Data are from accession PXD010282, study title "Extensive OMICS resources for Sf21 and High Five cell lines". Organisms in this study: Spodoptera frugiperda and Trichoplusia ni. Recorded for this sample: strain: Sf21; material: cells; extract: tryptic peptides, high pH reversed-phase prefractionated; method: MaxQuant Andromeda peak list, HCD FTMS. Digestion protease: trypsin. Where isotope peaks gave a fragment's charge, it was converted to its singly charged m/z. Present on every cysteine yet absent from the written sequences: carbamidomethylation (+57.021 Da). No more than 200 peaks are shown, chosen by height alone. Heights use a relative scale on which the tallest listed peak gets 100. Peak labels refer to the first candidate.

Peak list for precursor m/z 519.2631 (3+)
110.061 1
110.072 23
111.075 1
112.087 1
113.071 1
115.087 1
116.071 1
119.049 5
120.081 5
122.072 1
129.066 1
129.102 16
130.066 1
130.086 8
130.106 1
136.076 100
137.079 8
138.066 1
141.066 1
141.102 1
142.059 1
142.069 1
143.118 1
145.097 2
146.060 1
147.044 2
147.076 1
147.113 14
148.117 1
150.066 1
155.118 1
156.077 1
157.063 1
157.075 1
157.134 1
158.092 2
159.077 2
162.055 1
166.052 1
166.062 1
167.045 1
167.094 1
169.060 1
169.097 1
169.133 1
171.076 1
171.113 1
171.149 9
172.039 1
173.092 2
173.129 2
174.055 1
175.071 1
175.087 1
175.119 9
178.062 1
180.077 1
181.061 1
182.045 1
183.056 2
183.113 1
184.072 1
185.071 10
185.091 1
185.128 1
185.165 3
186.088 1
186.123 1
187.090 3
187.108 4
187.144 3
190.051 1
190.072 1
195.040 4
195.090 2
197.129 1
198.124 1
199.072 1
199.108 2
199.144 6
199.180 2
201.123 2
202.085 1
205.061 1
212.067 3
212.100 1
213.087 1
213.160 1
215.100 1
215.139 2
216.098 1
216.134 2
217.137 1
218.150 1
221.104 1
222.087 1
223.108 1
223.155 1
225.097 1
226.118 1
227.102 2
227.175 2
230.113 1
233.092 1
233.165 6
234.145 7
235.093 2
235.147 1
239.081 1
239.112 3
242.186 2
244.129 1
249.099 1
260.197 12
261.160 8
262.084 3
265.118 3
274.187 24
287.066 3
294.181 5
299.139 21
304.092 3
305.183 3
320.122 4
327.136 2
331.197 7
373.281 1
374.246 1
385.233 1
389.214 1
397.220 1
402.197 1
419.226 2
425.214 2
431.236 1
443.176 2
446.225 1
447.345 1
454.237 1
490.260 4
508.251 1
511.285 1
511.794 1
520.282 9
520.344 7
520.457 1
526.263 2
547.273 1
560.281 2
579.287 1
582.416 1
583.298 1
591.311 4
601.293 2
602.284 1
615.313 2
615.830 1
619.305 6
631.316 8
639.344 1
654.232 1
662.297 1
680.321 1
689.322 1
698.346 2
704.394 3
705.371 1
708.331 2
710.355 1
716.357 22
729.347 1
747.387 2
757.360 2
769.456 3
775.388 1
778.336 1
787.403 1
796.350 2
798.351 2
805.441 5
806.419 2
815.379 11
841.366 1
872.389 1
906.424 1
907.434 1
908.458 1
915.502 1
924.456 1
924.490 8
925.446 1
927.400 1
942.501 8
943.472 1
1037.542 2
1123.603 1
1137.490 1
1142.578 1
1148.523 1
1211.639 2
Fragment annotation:
110.072 → immonium H
111.075 → immonium H iso1
129.102 → y1-H2O+
130.086 → y1-NH3+
130.106 → y1-H2O+ iso1
136.076 → immonium Y
137.079 → immonium Y iso1
141.066 → int. AS-H2O
145.097 → int. AT-CO
147.076 → int. SS-CO
147.113 → y1+
148.117 → y1+ iso1
157.134 → int. LA-CO
158.092 → int. NA-CO
159.077 → int. AS
173.092 → int. AT
173.129 → int. SI-CO
175.071 → int. SS
183.113 → int. SI-H2O
185.128 → int. LA
186.088 → int. NA
187.144 → int. TL-CO
197.129 → int. TL-H2O
201.123 → int. SI
215.139 → int. TL
216.098 → int. TN
216.134 → y2-H2O+
217.137 → y2-H2O+ iso1
221.104 → int. HT-H2O
234.145 → y2+
235.147 → y2+ iso1
239.112 → int. HT
299.139 → a2+
305.183 → y3+
327.136 → b2+
402.197 → y4-NH3+
419.226 → y4+
425.214 → int. SSIH
560.281 → b10-H2O++
591.311 → y6+
704.394 → y7+
805.441 → y8+
924.490 → y9-H2O+
942.501 → y9+
1211.639 → y12-H2O+
Ranked matches:
  YYSSIHTLATNASK (prob. 99%)
Mods: none
Formula: C69H106N18O23
Theoretical neutral mass: 1554.7678 Da
Precursor error: -0.2 ppm
Intensity explained: 45%
Cleavages seen: 9 of 13
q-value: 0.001